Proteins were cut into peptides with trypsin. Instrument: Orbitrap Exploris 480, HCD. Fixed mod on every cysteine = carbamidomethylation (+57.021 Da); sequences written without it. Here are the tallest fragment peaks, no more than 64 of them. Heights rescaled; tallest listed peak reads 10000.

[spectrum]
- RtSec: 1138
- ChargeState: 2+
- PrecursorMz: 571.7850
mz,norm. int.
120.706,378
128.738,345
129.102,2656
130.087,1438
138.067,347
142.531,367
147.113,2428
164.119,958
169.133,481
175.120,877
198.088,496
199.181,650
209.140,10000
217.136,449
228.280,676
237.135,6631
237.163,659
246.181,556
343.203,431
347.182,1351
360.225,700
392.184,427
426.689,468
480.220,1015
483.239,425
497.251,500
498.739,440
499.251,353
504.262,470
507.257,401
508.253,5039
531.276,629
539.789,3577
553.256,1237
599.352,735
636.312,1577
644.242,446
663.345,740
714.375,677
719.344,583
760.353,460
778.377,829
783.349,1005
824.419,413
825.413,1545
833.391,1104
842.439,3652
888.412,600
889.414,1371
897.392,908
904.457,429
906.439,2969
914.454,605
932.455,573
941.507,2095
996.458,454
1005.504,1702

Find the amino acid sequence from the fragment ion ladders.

Charge 2+ and m/z 571.7850 put the neutral mass of the precursor at 1141.555 Da.

y-ion series, C-terminus onward, starting at 19.018 (water plus a proton):
y1 147.113: +128.095 = K
y2 246.181: +99.068 = V
y3 360.225: +114.044 = N
y4 507.257: +147.032 = M(+15.99)
y? 663.345: +156.088 = possibly R, or G + V (order not shown)
y? 778.377: +115.032 = D
y? 906.439: +128.062 = Q
y? 1005.504: +99.065 = V
From the last y ion up to MH+: 137.06 = H

The b series goes from the N-terminus, and its starting value is a proton (1.007):
b2 237.135: +236.128 = possibly H + V (order not shown)
b4 480.220: +243.085 = possibly D + Q, or E + N, or G + W (order not shown)
b? 636.312: +156.092 = possibly R, or G + V (order not shown)
b? 783.349: +147.037 = M(+15.99)
b? 897.392: +114.043 = N
b? 996.458: +99.066 = V
Mass difference, last b ion to MH+ minus H2O: 128.09 = K

So far the sequence reads HVQD(156.092 Da)M[+15.9949]NVK, with masses in place of the unread parts.

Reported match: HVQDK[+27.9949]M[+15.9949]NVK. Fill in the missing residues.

156.092 Da is K[+27.9949], whose residues add up to 156.090.
The whole peptide comes to 1141.555 Da, against 1141.555 measured.

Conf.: 90%
Marked peaks: y(1)-H2O at 129.102, y(1)-NH3 at 130.087, y(1) at 147.113, a(2) at 209.140, b(2) at 237.135, y(2) at 246.181, y(3)-NH3 at 343.203, b(3)-H2O at 347.182, y(3) at 360.225, b(4) at 480.220, b(8) 2+ at 498.739, int(VQDK[+27.9949]) at 499.251, y(4) at 507.257, parent-CH4SO 2+ at 539.789, y(5)-CH4SO at 599.352, b(5) at 636.312, y(5) at 663.345, y(6)-CH4SO at 714.375, b(6)-CH4SO at 719.344, y(6) at 778.377, b(6) at 783.349, b(7)-CH4SO at 833.391, y(7)-CH4SO at 842.439, y(7)-NH3 at 889.414, b(7) at 897.392, y(7) at 906.439, b(8)-CH4SO at 932.455, y(8)-CH4SO at 941.507, b(8) at 996.458, y(8) at 1005.504